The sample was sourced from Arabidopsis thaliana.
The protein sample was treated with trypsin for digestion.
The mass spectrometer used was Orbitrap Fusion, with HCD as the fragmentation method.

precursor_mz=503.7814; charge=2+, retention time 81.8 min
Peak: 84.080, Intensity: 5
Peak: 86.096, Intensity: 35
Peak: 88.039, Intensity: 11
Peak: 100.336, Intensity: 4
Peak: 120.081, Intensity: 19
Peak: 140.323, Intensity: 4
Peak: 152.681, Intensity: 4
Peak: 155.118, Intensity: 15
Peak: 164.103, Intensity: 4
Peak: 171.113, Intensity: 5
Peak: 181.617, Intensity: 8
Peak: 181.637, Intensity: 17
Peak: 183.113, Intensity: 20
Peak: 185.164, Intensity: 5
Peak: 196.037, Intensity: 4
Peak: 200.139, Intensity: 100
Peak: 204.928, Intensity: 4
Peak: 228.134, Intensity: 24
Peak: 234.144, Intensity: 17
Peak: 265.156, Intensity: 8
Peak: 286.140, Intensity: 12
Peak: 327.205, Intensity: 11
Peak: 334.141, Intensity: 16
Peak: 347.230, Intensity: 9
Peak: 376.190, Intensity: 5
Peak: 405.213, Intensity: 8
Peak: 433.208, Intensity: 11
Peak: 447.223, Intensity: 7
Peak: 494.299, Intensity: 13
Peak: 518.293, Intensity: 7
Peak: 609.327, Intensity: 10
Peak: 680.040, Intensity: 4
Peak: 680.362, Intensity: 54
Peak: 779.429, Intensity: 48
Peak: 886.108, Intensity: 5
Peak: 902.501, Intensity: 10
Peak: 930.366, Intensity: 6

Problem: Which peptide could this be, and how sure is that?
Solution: NLVADFISK
Estimated probability: 0.99

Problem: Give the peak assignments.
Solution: 84.08 [Imm-K-NH3], 86.10 [Imm-L/I], 88.04 [Imm-D], 120.08 [Imm-F], 171.11 [internal-VA], 200.14 [a2], 228.13 [b2], 234.14 [y2], 286.14 [internal-VAD], 327.21 [b3], 334.14 [internal-ADF], 347.23 [y3], 376.19 [internal-DFI], 433.21 [internal-VADF], 447.22 [internal-ADFI], 494.30 [y4], 609.33 [y5], 680.36 [y6], 779.43 [y7]

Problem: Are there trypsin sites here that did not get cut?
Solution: No missed sites.